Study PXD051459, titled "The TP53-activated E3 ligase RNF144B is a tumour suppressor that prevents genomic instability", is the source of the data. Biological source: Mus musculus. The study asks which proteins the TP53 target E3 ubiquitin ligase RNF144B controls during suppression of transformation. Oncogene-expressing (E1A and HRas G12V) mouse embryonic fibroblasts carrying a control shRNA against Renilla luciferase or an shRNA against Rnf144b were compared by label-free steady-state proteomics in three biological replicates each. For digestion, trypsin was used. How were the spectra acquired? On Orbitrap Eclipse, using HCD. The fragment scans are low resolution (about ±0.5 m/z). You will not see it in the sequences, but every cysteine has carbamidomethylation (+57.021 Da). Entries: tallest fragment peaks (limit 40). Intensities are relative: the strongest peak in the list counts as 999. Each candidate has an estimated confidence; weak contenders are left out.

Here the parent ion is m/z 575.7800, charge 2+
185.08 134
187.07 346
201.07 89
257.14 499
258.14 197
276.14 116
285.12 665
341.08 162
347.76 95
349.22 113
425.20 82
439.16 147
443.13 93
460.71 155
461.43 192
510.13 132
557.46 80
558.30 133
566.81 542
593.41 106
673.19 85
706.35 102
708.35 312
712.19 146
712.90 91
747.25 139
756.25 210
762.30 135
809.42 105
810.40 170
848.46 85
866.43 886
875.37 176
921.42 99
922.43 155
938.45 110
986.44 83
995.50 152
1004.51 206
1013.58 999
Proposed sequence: HFGTPTAYEK, probability 99%
Modified residues: none
Molecular formula: C53H75N13O16
Theoretical neutral mass: 1149.5455 Da
Matched intensity: 63%
Taxon: Mus musculus
Precursor neutral mass: 1149.545 Da
Peptide ends: one end was not made by the enzyme
Fragment assignments: 1013.58 -> y9, 866.43 -> y8, 285.12 -> b2, 566.81 -> p-H2O²⁺, 257.14 -> a2, 708.35 -> y6, 1004.51 -> b9, 875.37 -> b8, 995.50 -> y9-H2O, 439.16 -> y3, 712.19 -> b7, 510.13 -> y4, 276.14 -> y2, 809.42 -> y7, 443.13 -> b4, 986.44 -> b9-H2O, 425.20 -> b4-H2O